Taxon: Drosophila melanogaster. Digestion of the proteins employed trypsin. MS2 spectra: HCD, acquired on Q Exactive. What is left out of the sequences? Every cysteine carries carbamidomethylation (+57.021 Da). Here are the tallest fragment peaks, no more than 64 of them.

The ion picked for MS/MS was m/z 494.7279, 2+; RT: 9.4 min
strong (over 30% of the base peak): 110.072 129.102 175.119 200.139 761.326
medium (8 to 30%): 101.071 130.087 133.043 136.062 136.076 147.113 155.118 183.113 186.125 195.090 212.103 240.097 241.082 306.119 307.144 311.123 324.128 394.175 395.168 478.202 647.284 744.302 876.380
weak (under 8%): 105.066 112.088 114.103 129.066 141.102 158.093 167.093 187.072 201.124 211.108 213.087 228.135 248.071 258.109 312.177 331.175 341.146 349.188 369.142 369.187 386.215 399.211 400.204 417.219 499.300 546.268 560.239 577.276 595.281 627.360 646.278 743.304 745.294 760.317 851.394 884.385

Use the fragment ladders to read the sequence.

With m/z 494.7279 and charge 2+, the precursor has a neutral mass of 987.441 Da.

From the C-terminus, the y series, with water plus one proton (19.018) as its origin:
y1 147.113: +128.095 = K
y2 307.144: +160.031 = C(+57.02)
y3 394.175: +87.031 = S
y? 851.394: +457.219 = an unassigned stretch
End of the y ladder to MH+: 137.05 = H

b ladder (N-terminus first), start = proton (1.007):
b2 195.090: +194.083 = a gap consistent with G + H
b3 324.128: +129.038 = E
b4 395.168: +71.040 = A
b6 595.281: +200.113 = a gap consistent with L/I + S, or T + V
From the last b ion up to MH+ less water: 375.16 = an unassigned stretch

Joining the ladders at b 195.090 and y 851.394: 57.03 = G

Sequence with mass gaps: HGEA[200.113]SCK.

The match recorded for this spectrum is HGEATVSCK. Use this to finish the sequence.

200.113 Da is TV, whose residues add up to 200.116.
Calculated mass 987.444 Da; observed 987.441 Da.

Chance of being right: 99%
Fragment ions: immonium H = 110.072; y1-H2O = 129.102; y1-NH3 = 130.087; immonium C(cam) = 133.043; y1 = 147.113; a2 = 167.093; b2 = 195.090; int GEA-H2O = 240.097; int GEA = 258.109; b3-H2O = 306.119; y2 = 307.144; b3 = 324.128; y3 = 394.175; b4 = 395.168; b5-H2O = 478.202; b6-H2O = 577.276; b6 = 595.281; y8 = 851.394